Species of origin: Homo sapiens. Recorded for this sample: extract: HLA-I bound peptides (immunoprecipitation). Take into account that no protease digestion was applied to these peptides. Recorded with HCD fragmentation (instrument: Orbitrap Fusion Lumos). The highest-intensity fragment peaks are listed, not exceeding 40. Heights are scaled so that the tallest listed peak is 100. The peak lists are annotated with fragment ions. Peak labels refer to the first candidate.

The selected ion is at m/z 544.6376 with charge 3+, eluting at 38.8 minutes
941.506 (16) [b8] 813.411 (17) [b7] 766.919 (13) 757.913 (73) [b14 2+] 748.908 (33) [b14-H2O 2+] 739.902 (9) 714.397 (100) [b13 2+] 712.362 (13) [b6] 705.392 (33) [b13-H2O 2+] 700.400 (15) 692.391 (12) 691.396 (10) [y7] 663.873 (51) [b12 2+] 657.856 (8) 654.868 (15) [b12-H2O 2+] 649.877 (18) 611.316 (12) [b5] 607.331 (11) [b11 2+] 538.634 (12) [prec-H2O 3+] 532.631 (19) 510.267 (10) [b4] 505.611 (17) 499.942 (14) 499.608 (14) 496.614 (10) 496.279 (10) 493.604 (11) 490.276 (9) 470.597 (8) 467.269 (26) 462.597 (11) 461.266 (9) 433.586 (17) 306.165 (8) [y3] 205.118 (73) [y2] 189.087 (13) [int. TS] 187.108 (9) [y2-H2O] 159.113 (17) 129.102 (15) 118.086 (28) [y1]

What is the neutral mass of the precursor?
1630.891 Da, where the mass equals 3 times (m/z − 1.00728).

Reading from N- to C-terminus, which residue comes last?
V, valine.

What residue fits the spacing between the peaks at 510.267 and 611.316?
Delta = 101.049; match: threonine (T) (residue mass 101.048).

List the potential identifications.
[Gln->pyro-Glu]-QERITTTKKGSITSV, confident, 99%

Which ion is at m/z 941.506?
Assignment for m/z 941.506: b8, i.e. the first 8 residues (QERITTTK), charge 1+.

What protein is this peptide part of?
ATP synthase F(1) complex subunit beta, mitochondrial (ATP5F1B, P06576), residues 343 to 357.